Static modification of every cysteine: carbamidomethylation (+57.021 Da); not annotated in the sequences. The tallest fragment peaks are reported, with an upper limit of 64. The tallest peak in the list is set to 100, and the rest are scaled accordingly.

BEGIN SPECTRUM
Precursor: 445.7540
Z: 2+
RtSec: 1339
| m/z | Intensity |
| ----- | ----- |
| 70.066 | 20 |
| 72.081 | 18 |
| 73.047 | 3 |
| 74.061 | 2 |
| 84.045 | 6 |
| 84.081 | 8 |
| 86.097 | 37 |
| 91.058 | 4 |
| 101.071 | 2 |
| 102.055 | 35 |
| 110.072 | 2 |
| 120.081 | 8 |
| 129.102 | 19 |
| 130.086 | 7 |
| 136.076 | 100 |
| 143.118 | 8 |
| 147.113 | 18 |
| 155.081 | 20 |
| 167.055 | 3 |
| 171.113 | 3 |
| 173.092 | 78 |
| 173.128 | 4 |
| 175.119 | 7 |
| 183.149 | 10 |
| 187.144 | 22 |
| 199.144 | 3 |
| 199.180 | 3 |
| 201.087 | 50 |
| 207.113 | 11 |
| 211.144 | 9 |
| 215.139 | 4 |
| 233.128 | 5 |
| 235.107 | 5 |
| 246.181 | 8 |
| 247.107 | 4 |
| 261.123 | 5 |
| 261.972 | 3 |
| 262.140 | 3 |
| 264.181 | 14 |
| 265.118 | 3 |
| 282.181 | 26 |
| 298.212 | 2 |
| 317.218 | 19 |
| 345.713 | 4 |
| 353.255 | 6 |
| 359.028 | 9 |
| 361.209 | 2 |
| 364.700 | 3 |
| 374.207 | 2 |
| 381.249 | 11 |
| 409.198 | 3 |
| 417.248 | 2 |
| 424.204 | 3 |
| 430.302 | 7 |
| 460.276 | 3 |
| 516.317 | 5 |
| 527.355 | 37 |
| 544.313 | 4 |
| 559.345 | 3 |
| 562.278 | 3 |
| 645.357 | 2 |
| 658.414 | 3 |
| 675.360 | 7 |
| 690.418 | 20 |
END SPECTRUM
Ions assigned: 147.113 y1; 246.181 y2; 317.218 y3; 430.302 y4; 527.355 y5; 264.181 y5++; 690.418 y6; 345.713 y6++; 201.087 b2; 129.102 y1-H2O; 130.086 y1-NH3; 173.092 a2; 143.118 int(AV-CO); 171.113 int(AV); 183.149 int(PI-CO); 211.144 int(PI); 233.128 int(YP-CO); 261.123 int(YP); 282.181 int(PIA); 374.207 int(YPI); 381.249 int(PIAV); 70.066 P immonium; 72.081 V immonium; 84.045 E-H2O immonium; 84.081 K-NH3 immonium; 86.097 L/I immonium; 102.055 E immonium; 136.076 Y immonium
Likeliest peptide: AEYPIAVK
Certainty: probable
Runners-up: AEYPLAVK (unlikely)
These differ only by I and L, which have the same mass.
PTMs: none | Theoretical neutral mass: 889.4909 Da | Precursor error: +2.8 ppm | Neutral mass: 889.493 Da

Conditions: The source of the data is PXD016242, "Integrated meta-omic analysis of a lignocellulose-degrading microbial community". Sample details: organism: SEM1b microbial consortium (Ruminiclostridium thermocellum, Coprothermobacter proteolyticus, Methanothermobacter thermautotrophicus and others); material: cells from culture; medium: spruce cellulose medium; time: 23 h. Cleaved with trypsin. Fragmentation: HCD; instrument: Q Exactive.